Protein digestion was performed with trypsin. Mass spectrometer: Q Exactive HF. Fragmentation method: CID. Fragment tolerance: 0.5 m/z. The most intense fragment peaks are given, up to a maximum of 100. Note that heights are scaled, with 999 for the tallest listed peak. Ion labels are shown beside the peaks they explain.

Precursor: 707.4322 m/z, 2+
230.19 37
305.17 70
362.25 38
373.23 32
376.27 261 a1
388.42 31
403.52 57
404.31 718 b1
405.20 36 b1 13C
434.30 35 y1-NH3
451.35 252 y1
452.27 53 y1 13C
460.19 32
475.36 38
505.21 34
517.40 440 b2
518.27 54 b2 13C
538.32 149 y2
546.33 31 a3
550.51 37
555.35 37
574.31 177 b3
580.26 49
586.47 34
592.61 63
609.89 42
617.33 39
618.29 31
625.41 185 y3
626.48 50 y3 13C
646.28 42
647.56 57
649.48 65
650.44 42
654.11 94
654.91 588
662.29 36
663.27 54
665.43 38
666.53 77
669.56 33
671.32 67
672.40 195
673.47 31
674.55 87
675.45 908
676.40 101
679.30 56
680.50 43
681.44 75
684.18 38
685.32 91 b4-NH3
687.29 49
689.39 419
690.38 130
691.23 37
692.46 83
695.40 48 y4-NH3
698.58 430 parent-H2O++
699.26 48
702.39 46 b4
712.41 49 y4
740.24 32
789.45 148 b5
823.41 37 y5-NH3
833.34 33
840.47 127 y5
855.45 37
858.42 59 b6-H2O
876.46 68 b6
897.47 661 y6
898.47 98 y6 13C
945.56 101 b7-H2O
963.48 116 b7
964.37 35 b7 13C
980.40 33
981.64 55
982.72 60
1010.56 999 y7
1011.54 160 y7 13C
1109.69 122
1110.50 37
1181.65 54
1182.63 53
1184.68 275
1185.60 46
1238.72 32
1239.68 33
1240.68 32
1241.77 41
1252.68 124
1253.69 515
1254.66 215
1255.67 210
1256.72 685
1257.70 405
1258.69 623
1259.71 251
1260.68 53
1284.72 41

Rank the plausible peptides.
(+304.21)-VLGQSSSK(+304.21)
Estimated confidence: 0.99
Not ruled out: none found

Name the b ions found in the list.
b1, b2, b3, b4, b5, b6 and b7.

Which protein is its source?
Activity-dependent neuroprotector homeobox protein (ADNP, Q9H2P0), residues 420 to 427.

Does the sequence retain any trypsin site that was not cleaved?
No.